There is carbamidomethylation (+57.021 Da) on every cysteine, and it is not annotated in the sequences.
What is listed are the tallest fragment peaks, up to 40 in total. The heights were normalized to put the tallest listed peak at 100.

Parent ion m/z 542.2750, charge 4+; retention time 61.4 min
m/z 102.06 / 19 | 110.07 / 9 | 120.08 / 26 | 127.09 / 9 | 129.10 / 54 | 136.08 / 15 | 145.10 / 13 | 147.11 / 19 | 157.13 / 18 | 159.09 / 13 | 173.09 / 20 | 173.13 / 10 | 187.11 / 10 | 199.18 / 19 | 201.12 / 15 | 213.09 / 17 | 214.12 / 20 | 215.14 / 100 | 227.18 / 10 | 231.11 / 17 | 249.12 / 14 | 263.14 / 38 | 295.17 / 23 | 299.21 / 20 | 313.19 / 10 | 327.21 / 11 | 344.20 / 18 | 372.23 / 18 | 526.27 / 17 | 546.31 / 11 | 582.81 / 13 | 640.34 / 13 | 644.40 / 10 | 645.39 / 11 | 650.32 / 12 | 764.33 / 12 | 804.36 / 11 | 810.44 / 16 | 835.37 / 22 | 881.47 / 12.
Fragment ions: 147.11 (y1 +K); 546.31 (y5); 526.27 (y10²⁺); 582.81 (y11²⁺ +L); 372.23 (b4); 129.10 (y1-H2O); 102.06 (immonium E); 110.07 (immonium H); 159.09 (immonium W)
Match: SKGVIENCNLGPHDVGVGWK
Estimated confidence: fairly high
Other candidates: none close
Modified residues: only the fixed ones | Elemental formula: C94H148N28O29S | Calculated mass: 2165.0688 Da | Mass error: +1.0 ppm | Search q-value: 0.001 | From protein: RAF-like serine/threonine-protein kinase PRAF (PRAF, A0A2R6XIK6) | Location: 46-65 | Observed mass: 2165.071 Da

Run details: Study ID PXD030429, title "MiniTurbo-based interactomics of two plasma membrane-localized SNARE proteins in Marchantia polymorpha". The origin of the sample is Marchantia polymorpha. The digesting enzyme was trypsin. MS2 spectra: HCD, acquired on Q Exactive.